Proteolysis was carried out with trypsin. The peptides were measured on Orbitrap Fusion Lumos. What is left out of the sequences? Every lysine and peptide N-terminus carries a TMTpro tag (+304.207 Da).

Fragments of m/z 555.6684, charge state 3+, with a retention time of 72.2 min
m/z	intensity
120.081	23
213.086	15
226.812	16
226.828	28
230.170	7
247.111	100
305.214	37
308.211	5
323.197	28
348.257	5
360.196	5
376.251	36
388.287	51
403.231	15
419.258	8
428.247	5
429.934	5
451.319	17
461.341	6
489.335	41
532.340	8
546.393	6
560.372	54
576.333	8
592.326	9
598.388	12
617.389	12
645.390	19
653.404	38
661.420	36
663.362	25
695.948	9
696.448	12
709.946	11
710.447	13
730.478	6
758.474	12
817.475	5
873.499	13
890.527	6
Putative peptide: AIATPDKLPM
Certainty: 99%
PTMs: only the fixed ones
Explained intensity: 59%
Bonds covered: 8 of 9
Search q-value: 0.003
Organism: Bdellovibrio bacteriovorus
Neutral mass: 1663.983 Da
Order taken from the database: P9-M10
Assignments:
120.081	23	n/a
213.086	15	int. PD
226.812	16	n/a
226.828	28	n/a
230.170	7	n/a
247.111	100	y2+
305.214	37	cleaved tag
308.211	5	n/a
323.197	28	n/a
348.257	5	a1+
360.196	5	y3+
376.251	36	b1+
388.287	51	n/a
403.231	15	n/a
419.258	8	n/a
428.247	5	n/a
429.934	5	n/a
451.319	17	n/a
461.341	6	a2+
489.335	41	b2+
532.340	8	n/a
546.393	6	int. KL
560.372	54	b3+
576.333	8	n/a
592.326	9	n/a
598.388	12	n/a
617.389	12	n/a
645.390	19	int. PDK
653.404	38	b7++
661.420	36	b4+
663.362	25	n/a
695.948	9	n/a
696.448	12	n/a
709.946	11	b8++
710.447	13	b8++ iso1
730.478	6	a5+
758.474	12	b5+
817.475	5	n/a
873.499	13	b6+
890.527	6	n/a